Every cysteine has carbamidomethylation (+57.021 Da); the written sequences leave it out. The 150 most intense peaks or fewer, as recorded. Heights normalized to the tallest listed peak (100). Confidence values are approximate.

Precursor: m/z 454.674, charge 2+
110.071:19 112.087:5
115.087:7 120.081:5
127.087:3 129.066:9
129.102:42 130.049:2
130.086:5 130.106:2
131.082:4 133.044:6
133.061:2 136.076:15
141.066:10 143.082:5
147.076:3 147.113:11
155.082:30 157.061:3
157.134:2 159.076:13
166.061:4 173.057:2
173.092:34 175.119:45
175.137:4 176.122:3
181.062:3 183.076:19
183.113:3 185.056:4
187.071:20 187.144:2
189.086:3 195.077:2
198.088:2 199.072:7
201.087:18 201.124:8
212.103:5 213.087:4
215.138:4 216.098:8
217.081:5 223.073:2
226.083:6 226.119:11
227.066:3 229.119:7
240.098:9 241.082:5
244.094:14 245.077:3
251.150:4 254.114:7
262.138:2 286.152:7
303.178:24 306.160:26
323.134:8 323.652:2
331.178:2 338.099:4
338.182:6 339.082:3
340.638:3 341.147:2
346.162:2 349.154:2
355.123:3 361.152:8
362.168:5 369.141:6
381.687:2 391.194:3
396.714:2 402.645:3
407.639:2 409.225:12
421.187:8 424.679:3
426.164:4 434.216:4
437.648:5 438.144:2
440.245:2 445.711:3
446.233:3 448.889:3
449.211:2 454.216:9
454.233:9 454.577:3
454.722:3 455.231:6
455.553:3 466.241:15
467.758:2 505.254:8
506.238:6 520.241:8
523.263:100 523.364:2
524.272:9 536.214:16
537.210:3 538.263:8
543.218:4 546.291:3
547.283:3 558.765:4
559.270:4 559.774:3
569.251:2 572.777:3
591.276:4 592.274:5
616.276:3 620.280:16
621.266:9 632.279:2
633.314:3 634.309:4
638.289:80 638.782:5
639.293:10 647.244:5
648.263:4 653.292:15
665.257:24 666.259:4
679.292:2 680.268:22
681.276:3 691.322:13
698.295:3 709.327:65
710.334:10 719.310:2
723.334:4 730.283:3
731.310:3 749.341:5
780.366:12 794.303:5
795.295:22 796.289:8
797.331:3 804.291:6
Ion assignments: 112.087 = imm R-NH3 | 175.119 = y1 | 176.122 = y1 13C | 216.098 = a2 | 226.083 = b2-H2O | 227.066 = b2-NH3 | 244.094 = b2 | 306.160 = y2 | 355.123 = b3-H2O | 421.187 = y3 | 536.214 = y4 | 647.244 = y5-H2O | 665.257 = y5 | 666.259 = y5 13C | 794.303 = y6
Plausible peptides:
  NEEDDMR (confidence 90%)
Mods: none
Calculated mass: 907.3342 Da
Matched intensity: 14%
Cleavages seen: 6 of 6
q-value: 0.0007
Source protein: Nucleobindin-1 (Nucb1, Q02819)
Taxon: Mus musculus

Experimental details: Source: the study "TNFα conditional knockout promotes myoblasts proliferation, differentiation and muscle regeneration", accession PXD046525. Source organism: Mus musculus. Sample conditions: material: primary myoblasts; genotype: floxed control (Tnf flox); time: 2 days differentiation; extract: cytoplasmic protein fraction. Enzymatic digestion was performed using trypsin. Spectra were acquired by HCD fragmentation; the instrument was Orbitrap Exploris 480.